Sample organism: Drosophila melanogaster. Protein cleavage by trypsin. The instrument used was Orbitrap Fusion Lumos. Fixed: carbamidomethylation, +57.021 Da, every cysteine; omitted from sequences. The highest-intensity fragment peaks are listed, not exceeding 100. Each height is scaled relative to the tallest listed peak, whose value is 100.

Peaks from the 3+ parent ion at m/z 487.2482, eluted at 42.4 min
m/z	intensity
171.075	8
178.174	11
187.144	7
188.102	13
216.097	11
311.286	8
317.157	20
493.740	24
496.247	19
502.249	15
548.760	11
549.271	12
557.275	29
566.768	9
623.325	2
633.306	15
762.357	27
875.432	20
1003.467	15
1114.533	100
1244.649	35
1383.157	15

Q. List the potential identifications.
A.
1. NTLQQIEHYASR | high, 99%

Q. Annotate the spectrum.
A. 188.102: a2 | 216.097: b2 | 317.157: y5²⁺ | 493.740: y8-NH3²⁺ | 496.247: y4 | 502.249: y8²⁺ | 557.275: y9-H2O²⁺ | 633.306: y5 | 762.357: y6 | 875.432: y7 | 1114.533: y9-NH3

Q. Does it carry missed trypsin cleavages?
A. The peptide contains none.

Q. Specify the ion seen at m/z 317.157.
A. The ion observed at m/z 317.157 is y5²⁺. It represents the last 5 residues (HYASR), charge 2+.

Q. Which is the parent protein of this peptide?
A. U4/U6 small nuclear ribonucleoprotein Prp31 (Prp31, Q9VUM1), residues 70 to 81.